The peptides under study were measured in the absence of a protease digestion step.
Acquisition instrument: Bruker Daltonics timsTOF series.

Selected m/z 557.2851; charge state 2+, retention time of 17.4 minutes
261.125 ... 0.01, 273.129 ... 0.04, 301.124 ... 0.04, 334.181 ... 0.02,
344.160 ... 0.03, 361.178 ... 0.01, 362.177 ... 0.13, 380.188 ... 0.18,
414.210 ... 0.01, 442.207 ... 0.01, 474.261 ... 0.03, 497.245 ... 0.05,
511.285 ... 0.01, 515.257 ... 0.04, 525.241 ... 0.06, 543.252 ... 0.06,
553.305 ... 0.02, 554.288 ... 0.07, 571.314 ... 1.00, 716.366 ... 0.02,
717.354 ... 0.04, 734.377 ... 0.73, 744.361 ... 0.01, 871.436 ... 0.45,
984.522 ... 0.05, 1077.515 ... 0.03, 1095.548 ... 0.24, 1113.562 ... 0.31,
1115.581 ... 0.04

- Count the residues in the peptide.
  9 amino acid residues.

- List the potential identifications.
  ELHYPLGER, 0.99

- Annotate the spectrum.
  261.125	int(YP)
273.129	int(HY-28)
301.124	int(HY)
344.160	y3-17
361.178	y3
362.177	b3-18
380.188	b3
414.210	int(LHY)
474.261	y4
515.257	a4
525.241	b4-18
543.252	b4
553.305	y5-18
554.288	y5-17
571.314	y5
716.366	y6-18
717.354	y6-17
734.377	y6
871.436	y7
984.522	y8
1113.562	precursor

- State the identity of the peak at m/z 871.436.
  mz=871.436; ion=y7; description=the last 7 residues (HYPLGER), charge 1+

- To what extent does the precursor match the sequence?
  Calculated m/z 557.2880 implies an error of -5.2 ppm.